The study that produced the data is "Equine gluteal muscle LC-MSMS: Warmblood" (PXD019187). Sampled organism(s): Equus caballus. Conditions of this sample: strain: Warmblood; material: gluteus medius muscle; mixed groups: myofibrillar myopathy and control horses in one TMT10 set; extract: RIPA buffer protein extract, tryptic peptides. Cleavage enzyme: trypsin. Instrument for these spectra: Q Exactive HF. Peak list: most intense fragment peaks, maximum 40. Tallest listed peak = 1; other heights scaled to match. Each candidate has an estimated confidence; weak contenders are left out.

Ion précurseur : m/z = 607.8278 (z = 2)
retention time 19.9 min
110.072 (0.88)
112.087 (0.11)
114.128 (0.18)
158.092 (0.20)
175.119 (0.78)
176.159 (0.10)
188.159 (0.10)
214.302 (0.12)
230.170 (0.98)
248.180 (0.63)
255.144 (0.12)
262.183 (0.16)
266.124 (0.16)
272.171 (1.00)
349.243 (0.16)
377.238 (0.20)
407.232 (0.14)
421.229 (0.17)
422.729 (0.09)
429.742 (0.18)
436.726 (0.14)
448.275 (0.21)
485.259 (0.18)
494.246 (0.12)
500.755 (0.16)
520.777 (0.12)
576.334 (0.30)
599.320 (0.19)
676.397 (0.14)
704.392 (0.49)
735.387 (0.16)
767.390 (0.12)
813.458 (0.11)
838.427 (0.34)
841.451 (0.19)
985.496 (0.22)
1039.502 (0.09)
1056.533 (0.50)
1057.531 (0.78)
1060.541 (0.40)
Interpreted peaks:
whole tag 230.17
imm(H) 110.07
y1 175.12
b4 704.39
y7 838.43
b3 576.33
b2 448.28
b1 377.24
y1-NH3 158.09
b5 841.45
p-NH3++ 599.32
b6++ 485.26
b5++ 421.23
a1 349.24
internal QH 266.12
a4 676.40
y6 767.39
y4-NH3 494.25
b7++ 520.78
imm(R-NH3) 112.09
a5 813.46
Possible identities:
  [+229.1629]-FAQQHQAR (confidence 99%)
Modified residues: a TMT 6/10/11-plex tag on the N-terminus | Molecular formula: C50[13C]4H84N17[15N]O14 | Theoretical neutral mass: 1213.6519 Da | Precursor error: -8.9 ppm | Share of listed intensity explained: 54% | Backbone bonds with an ion: 7 of 7 | Protein: NADH dehydrogenase [ubiquinone] flavoprotein 1, mitochondrial (NDUFV1, A0A9L0R3F8) | Position in protein: 453-460 | Species: Equus caballus | Stretches of unproven order: none